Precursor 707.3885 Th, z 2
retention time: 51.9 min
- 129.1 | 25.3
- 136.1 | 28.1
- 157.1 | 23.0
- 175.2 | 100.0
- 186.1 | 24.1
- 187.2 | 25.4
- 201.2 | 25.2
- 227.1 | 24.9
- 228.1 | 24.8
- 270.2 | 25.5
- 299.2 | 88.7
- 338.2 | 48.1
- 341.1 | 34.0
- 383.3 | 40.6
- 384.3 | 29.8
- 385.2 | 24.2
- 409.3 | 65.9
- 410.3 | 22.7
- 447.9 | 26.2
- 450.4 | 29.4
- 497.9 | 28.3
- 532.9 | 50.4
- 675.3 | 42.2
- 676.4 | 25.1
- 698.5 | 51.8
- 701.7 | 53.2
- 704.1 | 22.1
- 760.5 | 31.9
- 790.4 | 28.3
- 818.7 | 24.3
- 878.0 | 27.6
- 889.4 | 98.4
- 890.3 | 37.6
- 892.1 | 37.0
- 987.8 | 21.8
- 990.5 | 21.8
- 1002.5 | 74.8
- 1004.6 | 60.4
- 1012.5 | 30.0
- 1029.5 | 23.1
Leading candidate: LANLLVDSSTPQR
Estimated probability: 99%
Mods: none; Elemental formula: C60H104N18O21; Calculated mass: 1412.7623 Da; Error: +0.1 ppm; Backbone bonds with an ion: 6 of 12; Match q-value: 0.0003; Protein: Aminoglycoside phosphotransferase (MSMEG_0270, A0QP47); Residues: 214-226; Organism: Mycolicibacterium smegmatis; Measured neutral mass: 1412.762 Da; Residues whose order the peaks leave open: L1-N3, S8-Q12
Peak annotations:
175.2,y1
889.4,y8
299.2,b3
1002.5,y9
698.5,parent-H2O^2
338.2,y6^2
675.3,y6
890.3,y8 iso1
790.4,y7
157.1,y1-H2O or a2

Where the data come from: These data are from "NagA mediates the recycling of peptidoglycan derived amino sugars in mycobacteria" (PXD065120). Organism of origin: Mycolicibacterium smegmatis. Sample conditions: material: whole cells; medium: Middlebrook 7H9; time: mid-exponential phase (OD600 0.8); genotype: nagA deletion mutant. Proteins were cut into peptides with trypsin. Data were collected on Orbitrap Fusion. The fragment scans are low resolution (about ±0.5 m/z).